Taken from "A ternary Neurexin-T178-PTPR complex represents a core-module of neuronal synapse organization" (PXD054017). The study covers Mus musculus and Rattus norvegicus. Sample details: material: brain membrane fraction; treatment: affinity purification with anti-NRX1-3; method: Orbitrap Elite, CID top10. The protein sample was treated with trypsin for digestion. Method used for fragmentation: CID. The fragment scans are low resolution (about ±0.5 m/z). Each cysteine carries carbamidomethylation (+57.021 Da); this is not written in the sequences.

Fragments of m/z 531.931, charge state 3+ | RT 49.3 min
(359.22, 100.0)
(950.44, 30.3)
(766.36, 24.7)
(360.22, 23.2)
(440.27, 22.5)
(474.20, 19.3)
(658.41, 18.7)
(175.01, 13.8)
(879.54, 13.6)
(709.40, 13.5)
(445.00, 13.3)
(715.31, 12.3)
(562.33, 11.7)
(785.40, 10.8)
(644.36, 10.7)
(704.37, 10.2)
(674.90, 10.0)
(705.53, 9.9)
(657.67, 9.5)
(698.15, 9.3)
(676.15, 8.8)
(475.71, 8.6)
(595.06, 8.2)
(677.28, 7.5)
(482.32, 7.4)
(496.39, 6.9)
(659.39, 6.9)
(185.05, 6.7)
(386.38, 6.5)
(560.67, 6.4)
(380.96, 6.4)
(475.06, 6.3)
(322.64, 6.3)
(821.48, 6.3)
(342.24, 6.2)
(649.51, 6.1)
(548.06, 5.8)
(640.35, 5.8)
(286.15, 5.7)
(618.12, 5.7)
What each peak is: 175.01 (y_1); 359.22 (y_3); 474.20 (y_4); 644.36 (y_6); 322.64 (y_6++); 698.15 (y_13++); 286.15 (b_6++); 658.41 (b_7); 821.48 (b_8); 950.44 (b_9); 475.71 (b_9++); 560.67 (b_11++); 674.90 (b_13++); 342.24 (y_3-NH3); 640.35 (b_7-H2O); 360.22 (y_3 M+1); 475.06 (y_4 M+1); 659.39 (b_7 M+1)
Putative IDs:
* VVEGEGSYELGDLAR (0.99)
Chemical formula: C68H108N18O26; Calculated mass: 1592.7682 Da; Share of listed intensity explained: 56%; Observed mass: 1592.771 Da; Residues whose order the peaks leave open: E3-G6, L10-G11